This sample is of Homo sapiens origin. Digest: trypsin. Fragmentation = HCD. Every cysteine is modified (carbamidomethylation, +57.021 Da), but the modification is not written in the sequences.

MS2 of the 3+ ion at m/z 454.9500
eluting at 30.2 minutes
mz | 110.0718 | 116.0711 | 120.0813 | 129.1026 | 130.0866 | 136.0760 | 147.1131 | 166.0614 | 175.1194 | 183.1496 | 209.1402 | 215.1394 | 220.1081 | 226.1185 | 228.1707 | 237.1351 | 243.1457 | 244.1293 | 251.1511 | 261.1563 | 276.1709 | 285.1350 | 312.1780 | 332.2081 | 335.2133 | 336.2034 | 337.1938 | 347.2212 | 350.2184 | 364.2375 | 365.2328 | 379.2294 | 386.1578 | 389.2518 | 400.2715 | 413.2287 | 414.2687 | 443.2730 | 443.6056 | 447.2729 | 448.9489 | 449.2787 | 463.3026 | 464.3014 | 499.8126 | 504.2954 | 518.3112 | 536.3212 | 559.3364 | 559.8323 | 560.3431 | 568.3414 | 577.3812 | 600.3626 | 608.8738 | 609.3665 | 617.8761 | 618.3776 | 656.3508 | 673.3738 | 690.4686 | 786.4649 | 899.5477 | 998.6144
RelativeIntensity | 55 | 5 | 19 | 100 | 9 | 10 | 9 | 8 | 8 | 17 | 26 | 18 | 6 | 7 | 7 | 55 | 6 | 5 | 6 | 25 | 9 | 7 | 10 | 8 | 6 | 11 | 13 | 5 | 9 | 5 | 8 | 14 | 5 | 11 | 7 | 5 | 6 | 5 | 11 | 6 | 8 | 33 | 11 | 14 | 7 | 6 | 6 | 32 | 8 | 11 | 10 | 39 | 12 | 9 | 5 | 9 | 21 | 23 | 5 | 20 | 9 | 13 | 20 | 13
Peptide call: KVHVILHFKNK [confident]
Chemical formula: C65H107N19O13 | Calculated mass: 1361.8296 Da | Precursor error: -1.0 ppm | Explained intensity: 83% | Taxon: Homo sapiens
Labelled peaks: imm H at 110.0718 | imm F at 120.0813 | y1-H2O at 129.1026 | y1-NH3 at 130.0866 | y1 at 147.1131 | internal VH-CO at 209.1402 | b2 at 228.1707 | internal VH at 237.1351 | y2-H2O at 243.1457 | y2-NH3 at 244.1293 | internal LH at 251.1511 | y2 at 261.1563 | internal FK at 276.1709 | internal HF at 285.1350 | internal VHV at 336.2034 | y5++ at 337.1938 | b3-H2O at 347.2212 | internal HVI at 350.2184 | internal ILH at 364.2375 | b3 at 365.2328 | y9+++ at 379.2294 | y3 at 389.2518 | internal HFK at 413.2287 | b7++ at 414.2687 | b4-NH3 at 447.2729 | prec-H2O+++ at 448.9489 | prec-NH3+++ at 449.2787 | internal HVIL at 463.3026 | b4 at 464.3014 | y8++ at 499.8126 | y4-H2O at 518.3112 | y4 at 536.3212 | y9-NH3++ at 559.8323 | y9++ at 568.3414 | b5 at 577.3812 | b10-NH3++ at 600.3626 | b10++ at 608.8738 | y10-NH3++ at 609.3665 | y10++ at 617.8761 | y10++ 13C at 618.3776 | y5-NH3 at 656.3508 | y5 at 673.3738 | b6 at 690.4686 | y6 at 786.4649 | y7 at 899.5477 | y8 at 998.6144